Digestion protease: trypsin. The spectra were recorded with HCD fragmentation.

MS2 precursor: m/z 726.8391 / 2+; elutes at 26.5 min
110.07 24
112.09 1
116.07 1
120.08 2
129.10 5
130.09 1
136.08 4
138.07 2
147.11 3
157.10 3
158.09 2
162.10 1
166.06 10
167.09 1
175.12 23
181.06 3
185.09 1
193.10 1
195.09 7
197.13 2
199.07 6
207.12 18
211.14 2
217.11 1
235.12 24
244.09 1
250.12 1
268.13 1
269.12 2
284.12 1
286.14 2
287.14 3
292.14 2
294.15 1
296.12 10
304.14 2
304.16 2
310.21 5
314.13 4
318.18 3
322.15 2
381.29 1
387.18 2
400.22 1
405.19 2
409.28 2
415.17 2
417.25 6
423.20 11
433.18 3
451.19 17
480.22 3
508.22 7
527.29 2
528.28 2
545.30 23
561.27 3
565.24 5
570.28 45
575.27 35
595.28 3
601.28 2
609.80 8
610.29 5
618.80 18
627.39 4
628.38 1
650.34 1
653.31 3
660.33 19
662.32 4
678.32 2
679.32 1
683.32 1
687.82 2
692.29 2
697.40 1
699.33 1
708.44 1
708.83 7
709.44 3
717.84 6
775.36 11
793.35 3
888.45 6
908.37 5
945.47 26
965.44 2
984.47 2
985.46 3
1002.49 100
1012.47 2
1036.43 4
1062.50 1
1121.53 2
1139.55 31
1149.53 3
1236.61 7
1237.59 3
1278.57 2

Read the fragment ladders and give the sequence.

A precursor at m/z 726.8391 with charge 2+ means a neutral mass of 1451.664 Da.

Reading the y ions from the C-terminus, with water plus a proton (19.018) as the start:
y1 175.12: +156.10 = R
y2 304.16: +129.04 = E
y3 417.25: +113.09 = L/I
y4 545.30: +128.05 = Q
y5 660.33: +115.03 = D
y6 775.36: +115.03 = D
y7 888.45: +113.09 = L/I
y8 945.47: +57.02 = G
y9 1002.49: +57.02 = G
y10 1139.55: +137.06 = H
y11 1236.61: +97.06 = P
What is left from the last y ion to MH+: 216.06 = a gap that could be D + T, or E + S

b series, read from the N-terminus, beginning at a proton (1.007):
b? 314.13: +313.12 = a stretch that the mass alone does not identify
b? 451.19: +137.06 = H
b? 508.22: +57.03 = G
b? 565.24: +57.02 = G
b? 678.32: +113.08 = L/I
b? 793.35: +115.03 = D
b? 908.37: +115.02 = D
b? 1036.43: +128.06 = Q
b? 1149.53: +113.10 = L/I
b? 1278.57: +129.04 = E
Final b -> MH+ less water: 156.09 = R

What the steps support is {216.06}PHGGLDDQLER; they leave the rest open. I and L are not distinguished.

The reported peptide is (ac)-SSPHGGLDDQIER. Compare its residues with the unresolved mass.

The gap of 216.06 is (ac)-SS, calculated 216.075.
The peptide's calculated mass is 1451.664 Da.

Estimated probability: 99%
Peak identities: y(1)+ at 175.12; y(2)+ at 304.16; y(3)+ at 417.25; y(4)+ at 545.30; y(5)+ at 660.33; y(6)+ at 775.36; y(7)+ at 888.45; y(8)+ at 945.47; y(9)+ at 1002.49; y(10)+ at 1139.55; y(10)++ at 570.28; y(11)+ at 1236.61; y(11)++ at 618.80; y(12)++ at 662.32; b(3)+ at 314.13; b(4)+ at 451.19; b(5)+ at 508.22; b(6)+ at 565.24; b(7)+ at 678.32; b(8)+ at 793.35; b(9)+ at 908.37; b(10)+ at 1036.43; b(11)+ at 1149.53; b(11)++ at 575.27; b(12)+ at 1278.57; y(1)-NH3+ at 158.09; y(2)-NH3+ at 287.14; y(3)-NH3+ at 400.22; y(4)-H2O+ at 527.29; y(4)-NH3+ at 528.28; y(9)-H2O+ at 984.47; y(9)-NH3+ at 985.46; y(10)-H2O+ at 1121.53; y(10)-H2O++ at 561.27; y(11)-H2O++ at 609.80; y(11)-NH3++ at 610.29; y(12)-H2O++ at 653.31; b(2)-H2O+ at 199.07; b(3)-H2O+ at 296.12; b(4)-H2O+ at 433.18; a(3)+ at 286.14; a(4)+ at 423.20; a(5)+ at 480.22; precursor-H2O++ at 717.84; int SP-CO at 157.10; int HG-CO at 167.09; int SP at 185.09; int HG at 195.09; int PH-CO at 207.12; int PH at 235.12; int DQ at 244.09; int PHG at 292.14; int SPH-H2O at 304.14; int SPH at 322.15; imm H at 110.07; imm R-NH3 at 112.09